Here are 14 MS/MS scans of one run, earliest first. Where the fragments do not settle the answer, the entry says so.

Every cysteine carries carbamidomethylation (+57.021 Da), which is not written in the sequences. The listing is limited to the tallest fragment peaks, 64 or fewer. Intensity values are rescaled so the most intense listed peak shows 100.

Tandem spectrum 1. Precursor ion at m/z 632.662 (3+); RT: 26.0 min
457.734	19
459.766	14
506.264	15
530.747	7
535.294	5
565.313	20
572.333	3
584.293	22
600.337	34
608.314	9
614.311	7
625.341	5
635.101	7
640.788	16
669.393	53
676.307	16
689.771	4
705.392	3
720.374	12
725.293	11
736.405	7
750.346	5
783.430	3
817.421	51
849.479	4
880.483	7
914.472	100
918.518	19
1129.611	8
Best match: GRPPAEKLS[Phospho]PNPPNLTK (fairly confident, 90%)
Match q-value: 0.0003
Fragment matches: 572.333: y5 | 669.393: y6 | 783.430: y7 | 880.483: y8 | 608.314: b6 | 736.405: b7 | 849.479: b8 | 918.518: b9-H3PO4 | 459.766: b9-H3PO4++ | 1129.611: b11-H3PO4 | 565.313: b11-H3PO4++

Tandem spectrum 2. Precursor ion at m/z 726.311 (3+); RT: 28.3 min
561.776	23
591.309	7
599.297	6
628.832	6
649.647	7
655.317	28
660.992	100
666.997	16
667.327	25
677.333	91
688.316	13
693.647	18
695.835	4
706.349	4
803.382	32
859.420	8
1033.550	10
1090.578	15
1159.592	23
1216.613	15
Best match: NAHS[Phospho]RLES[Phospho]YRPDTDLSR (tentative, 55%); or NAHSRLES[Phospho]Y[Phospho]RPDTDLSR (doubtful, 15%); or NAHS[Phospho]RLESY[Phospho]RPDTDLSR (doubtful, 15%)
The site of the modification is ambiguous.
Fragment matches (top candidate): 591.309: y5 | 706.349: y6 | 803.382: y7 | 561.776: y9++ | 688.316: y6-H2O | 693.647: p-H3PO4+++

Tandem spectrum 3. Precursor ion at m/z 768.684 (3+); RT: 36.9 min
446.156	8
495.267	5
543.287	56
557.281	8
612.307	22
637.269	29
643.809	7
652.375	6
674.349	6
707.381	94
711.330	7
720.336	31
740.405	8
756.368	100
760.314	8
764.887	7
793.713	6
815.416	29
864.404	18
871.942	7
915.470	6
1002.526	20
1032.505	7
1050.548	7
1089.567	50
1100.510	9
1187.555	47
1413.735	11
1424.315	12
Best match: DSSSSLTDPQVSYVKS[Phospho]PAAER (confident, 99%)
Fragment matches: 543.287: y5 | 1100.510: y9 | 1187.555: y10 | 643.809: y11++ | 756.368: y13++ | 864.404: y15++ | 612.307: y6-H3PO4 | 740.405: y7-H3PO4 | 1002.526: y9-H3PO4 | 1089.567: y10-H3PO4 | 1413.735: y13-H3PO4 | 707.381: y13-H3PO4++ | 764.887: y14-H3PO4++ | 815.416: y15-H3PO4++ | 915.470: y17-H3PO4++ | 446.156: b5-H2O | 674.349: int PQVSYV

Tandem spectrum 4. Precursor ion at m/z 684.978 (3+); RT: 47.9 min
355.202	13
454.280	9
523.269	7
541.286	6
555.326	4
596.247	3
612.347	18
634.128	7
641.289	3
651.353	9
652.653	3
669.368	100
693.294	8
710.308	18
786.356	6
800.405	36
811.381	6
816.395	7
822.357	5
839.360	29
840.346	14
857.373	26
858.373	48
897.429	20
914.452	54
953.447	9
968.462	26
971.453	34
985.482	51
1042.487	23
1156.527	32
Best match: S[Phospho]PTGPSNSFLANMGGTVAHK (tentative, 50%); or SPTGPSNS[Phospho]FLANMGGTVAHK (doubtful, 20%); or SPTGPS[Phospho]NSFLANMGGTVAHK (doubtful, 15%); or SPT[Phospho]GPSNSFLANMGGTVAHK (doubtful, 10%)
The site of the modification is ambiguous.
Fragment matches (top candidate): 355.202: y3 | 454.280: y4 | 555.326: y5 | 612.347: y6 | 669.368: y7 | 800.405: y8 | 914.452: y9 | 985.482: y10 | 651.353: y7-H2O | 897.429: y9-NH3 | 968.462: y10-NH3 | 541.286: y11-NH3++ | 710.308: b8-H3PO4 | 857.373: b9-H3PO4

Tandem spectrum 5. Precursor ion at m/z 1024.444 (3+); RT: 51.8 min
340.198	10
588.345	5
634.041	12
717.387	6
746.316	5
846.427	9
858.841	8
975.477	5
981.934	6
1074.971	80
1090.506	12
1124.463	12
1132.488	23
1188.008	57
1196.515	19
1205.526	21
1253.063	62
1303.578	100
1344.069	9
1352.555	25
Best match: GGGPVTLQDYRLPDS[Phospho]DDDEDEETAIQR (fairly confident, 90%)
Fragment matches: 588.345: y5 | 717.387: y6 | 846.427: y7 | 1090.506: y9 | 1205.526: y10 | 1352.555: y22++ | 858.841: y15-H3PO4++ | 1074.971: y18-H3PO4++ | 1132.488: y19-H3PO4++ | 1196.515: y20-H3PO4++ | 1253.063: y21-H3PO4++ | 1303.578: y22-H3PO4++

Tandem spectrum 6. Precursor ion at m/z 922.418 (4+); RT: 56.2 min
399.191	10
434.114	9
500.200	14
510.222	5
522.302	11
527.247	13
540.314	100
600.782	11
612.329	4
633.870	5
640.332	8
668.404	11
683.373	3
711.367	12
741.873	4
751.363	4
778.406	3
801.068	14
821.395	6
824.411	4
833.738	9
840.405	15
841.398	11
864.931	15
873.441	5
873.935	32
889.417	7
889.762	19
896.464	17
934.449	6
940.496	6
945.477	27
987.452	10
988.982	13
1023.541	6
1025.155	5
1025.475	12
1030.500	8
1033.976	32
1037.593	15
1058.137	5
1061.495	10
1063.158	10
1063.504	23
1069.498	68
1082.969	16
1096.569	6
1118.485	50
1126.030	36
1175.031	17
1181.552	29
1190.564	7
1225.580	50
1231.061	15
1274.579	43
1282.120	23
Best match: [Acetyl]-AEQEPTAEQLAQIAAENEEDEHS[Phospho]VNYKPPAQK (fairly confident, 85%)
Fragment matches: 540.314: y5 | 668.404: y6 | 1082.969: y18++ | 1118.485: y19++ | 1175.031: y20++ | 1274.579: y22++ | 1063.158: y28+++ | 500.200: b4 | 1033.976: y18-H3PO4++ | 1069.498: y19-H3PO4++ | 1126.030: y20-H3PO4++ | 1225.580: y22-H3PO4++ | 1282.120: y23-H3PO4++ | 399.191: int EPTA | 527.247: int PTAEQ | 640.332: int PTAEQL

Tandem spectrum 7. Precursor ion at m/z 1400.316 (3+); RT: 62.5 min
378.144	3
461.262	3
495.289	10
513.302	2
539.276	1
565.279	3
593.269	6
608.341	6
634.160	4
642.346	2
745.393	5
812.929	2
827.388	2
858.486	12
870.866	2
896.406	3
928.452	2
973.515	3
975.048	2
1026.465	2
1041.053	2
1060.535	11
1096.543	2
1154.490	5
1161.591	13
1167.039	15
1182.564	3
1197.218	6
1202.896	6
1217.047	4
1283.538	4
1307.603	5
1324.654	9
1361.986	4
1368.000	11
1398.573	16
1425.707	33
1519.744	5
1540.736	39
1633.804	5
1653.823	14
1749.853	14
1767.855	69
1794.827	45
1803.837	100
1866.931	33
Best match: SKS[Phospho]PLPPEEEAKDEEEDQTLVNLDTYTSDLHFQVSK (leaning, 65%); or S[Phospho]KSPLPPEEEAKDEEEDQTLVNLDTYTSDLHFQVSK (doubtful, 20%)
The site of the modification is ambiguous.
Fragment matches (top candidate): 608.341: y5 | 745.393: y6 | 858.486: y7 | 973.515: y8 | 1060.535: y9 | 1161.591: y10 | 1324.654: y11 | 1425.707: y12 | 1540.736: y13 | 1653.823: y14 | 1767.855: y15 | 1866.931: y16 | 1803.837: y31++ | 593.269: b5 | 1749.853: y15-H2O | 1096.543: y19-NH3++ | 1794.827: y31-H2O++ | 495.289: b5-H3PO4 | 1519.744: b14-H3PO4 | 565.279: a5 | 378.144: int S[Phospho]PL

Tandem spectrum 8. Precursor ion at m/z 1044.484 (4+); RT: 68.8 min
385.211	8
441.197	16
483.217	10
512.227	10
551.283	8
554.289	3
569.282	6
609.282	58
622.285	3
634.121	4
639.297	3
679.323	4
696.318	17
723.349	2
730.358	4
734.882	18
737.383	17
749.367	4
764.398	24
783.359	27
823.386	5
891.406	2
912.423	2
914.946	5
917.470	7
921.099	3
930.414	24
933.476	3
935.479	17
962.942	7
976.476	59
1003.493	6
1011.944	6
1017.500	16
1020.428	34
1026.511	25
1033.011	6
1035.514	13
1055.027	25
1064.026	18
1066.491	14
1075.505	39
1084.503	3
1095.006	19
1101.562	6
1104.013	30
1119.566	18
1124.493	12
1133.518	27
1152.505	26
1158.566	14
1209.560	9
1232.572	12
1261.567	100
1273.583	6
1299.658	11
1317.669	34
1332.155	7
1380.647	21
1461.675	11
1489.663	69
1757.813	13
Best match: LAEAPSPAPTPSPTPVEDLGPQTSTS[Phospho]PGRLS[Phospho]PDFAEELR (tentative, 50%); or LAEAPSPAPTPSPTPVEDLGPQTS[Phospho]TSPGRLS[Phospho]PDFAEELR (doubtful, 25%); or LAEAPSPAPTPSPTPVEDLGPQTST[Phospho]SPGRLS[Phospho]PDFAEELR (doubtful, 10%)
The site of the modification is ambiguous.
Fragment matches (top candidate): 764.398: y6 | 976.476: y8 | 1011.944: y17++ | 1124.493: y19++ | 1209.560: y21++ | 385.211: b4 | 569.282: b6 | 737.383: b8 | 935.479: b10 | 1119.566: b12 | 1317.669: b14 | 1158.566: y10-H3PO4 | 734.882: y13-H3PO4++ | 912.423: y16-H3PO4++ | 962.942: y17-H3PO4++ | 1075.505: y19-H3PO4++ | 1104.013: y20-H3PO4++ | 1380.647: y25-H3PO4++ | 551.283: b6-H2O | 917.470: b10-H2O | 1101.562: b12-H2O | 1299.658: b14-H2O | 441.197: int PVED | 639.297: int PTPVED

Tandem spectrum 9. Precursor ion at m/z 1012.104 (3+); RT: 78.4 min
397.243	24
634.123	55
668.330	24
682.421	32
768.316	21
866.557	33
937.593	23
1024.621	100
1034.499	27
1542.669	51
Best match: S[Phospho]QASMVINS[Phospho]DTDDEEEVSAALTLAHLK (doubtful, 15%); or S[Phospho]QAS[Phospho]MVINSDTDDEEEVSAALTLAHLK (doubtful, 10%); or SQAS[Phospho]MVINS[Phospho]DTDDEEEVSAALTLAHLK (doubtful, 10%); or S[Phospho]QASMVINSDT[Phospho]DDEEEVSAALTLAHLK (doubtful, 10%)
The site of the modification is ambiguous.
Fragment matches (top candidate): 682.421: y6 | 866.557: y8 | 937.593: y9 | 1024.621: y10

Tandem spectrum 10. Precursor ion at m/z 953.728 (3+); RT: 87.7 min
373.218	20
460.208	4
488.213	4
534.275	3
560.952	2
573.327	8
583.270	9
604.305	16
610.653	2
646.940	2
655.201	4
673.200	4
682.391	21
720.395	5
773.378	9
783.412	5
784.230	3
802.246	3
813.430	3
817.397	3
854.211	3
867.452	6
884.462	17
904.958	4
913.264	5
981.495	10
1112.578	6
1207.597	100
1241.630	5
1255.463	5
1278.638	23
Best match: [Gln->pyro-Glu]-QITQEEDDS[Phospho]DEEVAPENFFSLPEK (fairly confident, 85%)
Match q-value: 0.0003
Fragment matches: 573.327: y5 | 720.395: y6 | 867.452: y7 | 981.495: y8 | 1207.597: y10 | 604.305: y10++ | 1278.638: y11 | 583.270: b5 | 1255.463: b11-H3PO4 | 488.213: int PENF

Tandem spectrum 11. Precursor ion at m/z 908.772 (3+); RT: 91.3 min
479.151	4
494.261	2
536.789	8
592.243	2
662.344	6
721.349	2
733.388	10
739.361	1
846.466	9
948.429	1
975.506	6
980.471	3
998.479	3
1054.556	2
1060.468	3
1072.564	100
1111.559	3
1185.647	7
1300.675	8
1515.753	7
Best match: S[Phospho]PDVISSASTALSQDIPEIASEALSR (fairly confident, 90%)
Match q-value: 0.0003
Fragment matches: 662.344: y6 | 733.388: y7 | 846.466: y8 | 975.506: y9 | 1072.564: y10 | 536.789: y10++ | 1185.647: y11 | 1300.675: y12 | 1515.753: y14 | 479.151: b4 | 592.243: b5 | 1054.556: y10-H2O | 494.261: b5-H3PO4 | 739.361: b8-H3PO4 | 998.479: b11-H3PO4 | 1111.559: b12-H3PO4

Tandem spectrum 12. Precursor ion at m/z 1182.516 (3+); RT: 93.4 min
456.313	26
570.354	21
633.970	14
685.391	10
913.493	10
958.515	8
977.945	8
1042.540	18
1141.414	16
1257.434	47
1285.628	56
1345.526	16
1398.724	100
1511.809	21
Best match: TGGGGGASGSDEDEVS[Phospho]EVESFILDQEDLDNPVLK (doubtful, 20%); or TGGGGGAS[Phospho]GSDEDEVSEVESFILDQEDLDNPVLK (doubtful, 20%); or TGGGGGASGS[Phospho]DEDEVSEVESFILDQEDLDNPVLK (doubtful, 20%); or TGGGGGASGSDEDEVSEVES[Phospho]FILDQEDLDNPVLK (doubtful, 15%)
The site of the modification is ambiguous.
Fragment matches (top candidate): 456.313: y4 | 570.354: y5 | 685.391: y6 | 913.493: y8 | 1042.540: y9 | 1285.628: y11 | 1398.724: y12 | 1511.809: y13 | 1345.526: b16-H3PO4

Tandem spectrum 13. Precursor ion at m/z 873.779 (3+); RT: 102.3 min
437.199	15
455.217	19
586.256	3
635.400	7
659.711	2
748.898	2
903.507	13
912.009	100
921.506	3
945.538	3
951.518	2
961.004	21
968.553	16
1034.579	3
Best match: [Gln->pyro-Glu]-QLTEMLPSILNQLGADSLTS[Phospho]LRR (doubtful, 20%); or [Gln->pyro-Glu]-QLTEMLPSILNQLGADS[Phospho]LTSLRR (doubtful, 15%); or [Gln->pyro-Glu]-QLTEMLPS[Phospho]ILNQLGADSLTSLRR (doubtful, 10%); or [Gln->pyro-Glu]-QLTEMLPSILNQLGADSLT[Phospho]SLRR (doubtful, 10%)
The site of the modification is ambiguous.
Fragment matches (top candidate): 961.004: y17++ | 455.217: b4 | 586.256: b5 | 912.009: y17-H3PO4++ | 968.553: y18-H3PO4++ | 437.199: b4-H2O

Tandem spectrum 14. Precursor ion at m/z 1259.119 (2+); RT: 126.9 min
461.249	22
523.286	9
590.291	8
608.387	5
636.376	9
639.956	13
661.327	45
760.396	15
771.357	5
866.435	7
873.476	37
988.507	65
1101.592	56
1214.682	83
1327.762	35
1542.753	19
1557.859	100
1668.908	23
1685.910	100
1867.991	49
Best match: SAS[Phospho]LLS[Phospho]LQTELLLDLVAEAQSR (tentative, 60%); or S[Phospho]ASLLS[Phospho]LQTELLLDLVAEAQSR (doubtful, 30%); or S[Phospho]AS[Phospho]LLSLQTELLLDLVAEAQSR (doubtful, 10%)
The site of the modification is ambiguous.
Fragment matches (top candidate): 461.249: y4 | 590.291: y5 | 661.327: y6 | 760.396: y7 | 873.476: y8 | 988.507: y9 | 1101.592: y10 | 1214.682: y11 | 1327.762: y12 | 1557.859: y14 | 1685.910: y15

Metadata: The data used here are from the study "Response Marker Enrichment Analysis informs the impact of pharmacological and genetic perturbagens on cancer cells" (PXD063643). The specimen is from Homo sapiens. This study builds and validates an enrichment method, Response Marker Enrichment Analysis, for inferring the effects of drugs on cancer cells from proteomics data. In this phosphoproteomics set, three acute myeloid leukaemia cell lines (P31/FUJ, MV4-11, HL-60) were treated with cytarabine for 2, 6 or 24 hours or left as controls, in triplicate, to build compound activity marker signatures. The digest was prepared with trypsin. The instrument used was Q Exactive.